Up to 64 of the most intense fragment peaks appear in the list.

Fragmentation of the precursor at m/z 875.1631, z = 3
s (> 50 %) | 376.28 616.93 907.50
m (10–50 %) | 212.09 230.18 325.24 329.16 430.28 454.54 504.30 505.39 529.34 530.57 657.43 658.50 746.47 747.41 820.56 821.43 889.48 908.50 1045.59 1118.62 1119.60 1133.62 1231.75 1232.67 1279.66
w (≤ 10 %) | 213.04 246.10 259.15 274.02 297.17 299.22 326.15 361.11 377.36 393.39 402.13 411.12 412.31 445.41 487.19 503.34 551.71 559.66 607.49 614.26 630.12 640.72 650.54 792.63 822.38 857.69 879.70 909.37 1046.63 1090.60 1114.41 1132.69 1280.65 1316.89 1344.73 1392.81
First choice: [TMT6plex]-TVVQYSPNLIFSGIEEIQK[TMT6plex]
Certainty: 0.99
Lower-ranked matches: -
PTMs: a TMT 6/10/11-plex tag on the N-terminus and a TMT 6/10/11-plex tag on K19
Elemental formula: C115[13C]8H197N25[15N]2O35
Matched intensity: 60%
Cleavages seen: 13 of 18
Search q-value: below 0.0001
Protein: Integrin alpha-1 (Itga1, Q3V3R4)
Organism: Mus musculus
Precursor neutral mass: 2622.467 Da
Order not fixed by the main ion series: T1-V2, P7-N8, G13-E15, E16-I17
Peak assignments:
376.28 y1
504.30 y2
746.47 y4
1045.59 y7
1132.69 y8
1279.66 y9
1392.81 y10
430.28 b2
529.34 b3
657.43 b4
820.56 b5
907.50 b6
454.54 b6++
1118.62 b8
1231.75 b9
1344.73 b10
412.31 b2-H2O
889.48 b6-H2O
607.49 b9-H2O++
1090.60 a8
377.36 y1 13C
505.39 y2 13C
658.50 b4 13C
747.41 y4 13C
821.43 b5 13C
908.50 b6 13C
1046.63 y7 13C
1119.60 b8 13C
1280.65 y9 13C

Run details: Sampled organism(s): Mus musculus. Mice were treated with chemotherapy (doxorubicin, cyclophosphamide and paclitaxel) to relate intestinal inflammation, gut microbiome changes and cognitive changes. Proteins were quantified in one TMT multiplex combining treated and control samples, split into basic-pH super-fractions. The peptides result from digestion with trypsin. The data come from Orbitrap Eclipse. Fragment masses are of low resolution, good to about 0.5 m/z.